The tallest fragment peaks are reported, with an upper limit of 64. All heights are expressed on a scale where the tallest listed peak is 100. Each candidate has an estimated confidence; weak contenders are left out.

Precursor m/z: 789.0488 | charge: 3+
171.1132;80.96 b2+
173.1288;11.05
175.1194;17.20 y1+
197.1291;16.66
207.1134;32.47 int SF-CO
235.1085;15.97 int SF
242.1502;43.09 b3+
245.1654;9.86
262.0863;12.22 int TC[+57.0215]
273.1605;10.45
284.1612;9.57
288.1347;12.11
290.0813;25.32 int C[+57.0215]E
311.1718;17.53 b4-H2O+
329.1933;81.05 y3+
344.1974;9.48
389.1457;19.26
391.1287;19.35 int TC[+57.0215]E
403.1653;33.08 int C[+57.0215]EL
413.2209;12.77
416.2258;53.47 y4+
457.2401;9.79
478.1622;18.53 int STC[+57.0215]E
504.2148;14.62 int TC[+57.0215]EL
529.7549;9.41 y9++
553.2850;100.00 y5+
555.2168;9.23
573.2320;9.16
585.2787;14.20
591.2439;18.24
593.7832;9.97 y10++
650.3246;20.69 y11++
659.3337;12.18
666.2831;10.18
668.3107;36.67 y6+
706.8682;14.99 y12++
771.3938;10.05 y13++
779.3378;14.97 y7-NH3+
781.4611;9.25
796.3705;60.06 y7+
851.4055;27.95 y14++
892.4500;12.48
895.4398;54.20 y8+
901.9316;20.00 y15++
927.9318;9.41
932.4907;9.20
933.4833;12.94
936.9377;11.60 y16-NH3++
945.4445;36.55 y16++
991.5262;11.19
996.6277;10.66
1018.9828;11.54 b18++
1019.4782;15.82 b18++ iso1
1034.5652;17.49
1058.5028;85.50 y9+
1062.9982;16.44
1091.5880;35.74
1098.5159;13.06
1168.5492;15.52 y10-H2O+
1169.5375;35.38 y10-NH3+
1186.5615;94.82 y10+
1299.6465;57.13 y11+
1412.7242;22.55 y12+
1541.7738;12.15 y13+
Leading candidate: GLASFSTC[+57.0215]ELIQYVQDHSPGR
Confidence: 99%
Runners-up: -
Mods: carbamidomethylation on C8 | Chemical formula: C102H157N29O34S | Explained intensity: 78% | Cleavages seen: 17 of 20 | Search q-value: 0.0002 | Neutral mass: 2364.125 Da | Order taken from the database: G1-L2, S4-F5, P19-G20

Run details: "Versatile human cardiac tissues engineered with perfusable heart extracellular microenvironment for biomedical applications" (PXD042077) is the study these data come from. Organism(s): Sus scrofa domesticus. The sample: material: decellularized heart extracellular matrix hydrogel. Proteins were subjected to digestion with trypsin. Peptides were fragmented with HCD and the spectra were recorded on Q Exactive HF.